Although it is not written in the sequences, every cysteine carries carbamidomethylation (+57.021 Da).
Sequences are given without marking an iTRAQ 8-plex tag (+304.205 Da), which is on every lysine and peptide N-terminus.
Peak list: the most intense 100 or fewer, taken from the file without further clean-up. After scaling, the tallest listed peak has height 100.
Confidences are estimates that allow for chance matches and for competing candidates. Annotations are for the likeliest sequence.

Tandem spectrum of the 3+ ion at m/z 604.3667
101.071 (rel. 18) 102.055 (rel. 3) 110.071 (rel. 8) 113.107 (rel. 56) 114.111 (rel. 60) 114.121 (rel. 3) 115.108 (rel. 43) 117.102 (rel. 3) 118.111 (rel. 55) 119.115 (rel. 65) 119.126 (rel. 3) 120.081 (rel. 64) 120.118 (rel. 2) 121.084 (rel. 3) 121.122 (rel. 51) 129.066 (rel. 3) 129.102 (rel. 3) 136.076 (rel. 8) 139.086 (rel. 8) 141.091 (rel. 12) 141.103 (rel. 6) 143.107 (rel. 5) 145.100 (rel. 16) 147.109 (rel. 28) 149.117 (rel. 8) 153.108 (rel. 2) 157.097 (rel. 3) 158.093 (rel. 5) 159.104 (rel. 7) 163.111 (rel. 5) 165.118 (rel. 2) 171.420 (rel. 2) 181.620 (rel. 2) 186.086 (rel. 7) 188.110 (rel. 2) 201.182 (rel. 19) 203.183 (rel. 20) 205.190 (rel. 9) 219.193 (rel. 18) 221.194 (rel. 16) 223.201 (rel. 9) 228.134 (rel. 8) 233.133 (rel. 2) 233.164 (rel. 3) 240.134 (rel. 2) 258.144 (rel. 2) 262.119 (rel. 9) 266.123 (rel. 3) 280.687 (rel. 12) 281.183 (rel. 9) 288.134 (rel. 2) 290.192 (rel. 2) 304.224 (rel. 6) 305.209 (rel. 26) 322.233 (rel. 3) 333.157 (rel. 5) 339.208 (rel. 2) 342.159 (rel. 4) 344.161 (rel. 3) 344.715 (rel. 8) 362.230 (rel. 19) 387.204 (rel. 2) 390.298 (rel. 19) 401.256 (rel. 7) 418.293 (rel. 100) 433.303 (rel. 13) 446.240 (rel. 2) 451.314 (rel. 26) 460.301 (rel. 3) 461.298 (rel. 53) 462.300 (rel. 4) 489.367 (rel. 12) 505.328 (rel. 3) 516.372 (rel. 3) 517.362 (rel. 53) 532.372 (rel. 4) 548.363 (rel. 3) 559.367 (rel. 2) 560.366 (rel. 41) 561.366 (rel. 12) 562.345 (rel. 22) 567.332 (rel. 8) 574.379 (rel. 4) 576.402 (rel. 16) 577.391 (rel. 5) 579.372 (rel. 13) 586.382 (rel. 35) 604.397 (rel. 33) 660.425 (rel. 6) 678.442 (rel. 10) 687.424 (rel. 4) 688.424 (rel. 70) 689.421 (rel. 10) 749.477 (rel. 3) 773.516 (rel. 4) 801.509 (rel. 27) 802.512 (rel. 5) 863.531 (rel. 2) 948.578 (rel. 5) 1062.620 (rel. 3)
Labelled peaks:
  688.424 b4
  119.115 tag reporter
  114.111 tag reporter
  113.107 tag reporter
  118.111 tag reporter
  461.298 b2
  121.122 tag reporter
  115.108 tag reporter
  560.366 b3
  801.509 b5
  451.314 y1
  305.209 cleaved tag
  562.345 y7²⁺
  362.230 b1
  101.071 imm. Q
  433.303 a2
  579.372 y2
  561.366 y2-H2O
  678.442 y3
  689.421 b4+i
  333.157 FNA internal
  948.578 b6
  802.512 b5+i
  462.300 b2+i
  773.516 a5
  532.372 a3
  749.477 y4
  114.121 tag reporter
  1062.620 b7
  117.102 tag reporter
  290.192 y2²⁺
  863.531 y5
  446.240 LFNA internal
  120.118 tag reporter
Leading candidate: GVVQLFNAVQK (99%)
Molecular formula: C69[13C]14H139N21[15N]2O21 | Monoisotopic mass: 1810.0926 Da | Mass error: -7.9 ppm | Explained intensity: 51% | Bonds covered: 10 of 10 | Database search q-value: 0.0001 | Organism: Capra hircus | Neutral mass: 1810.078 Da | Residues the ladder does not order: none

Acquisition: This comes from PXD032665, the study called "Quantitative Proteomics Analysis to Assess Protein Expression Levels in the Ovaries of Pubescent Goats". The sample was obtained from Capra hircus. Conditions of this sample: strain: Anhui white goat; material: ovary; itraq mix: prepubertal and pubertal ovaries. Digestion of the proteins employed trypsin. Instrument = Q Exactive HF.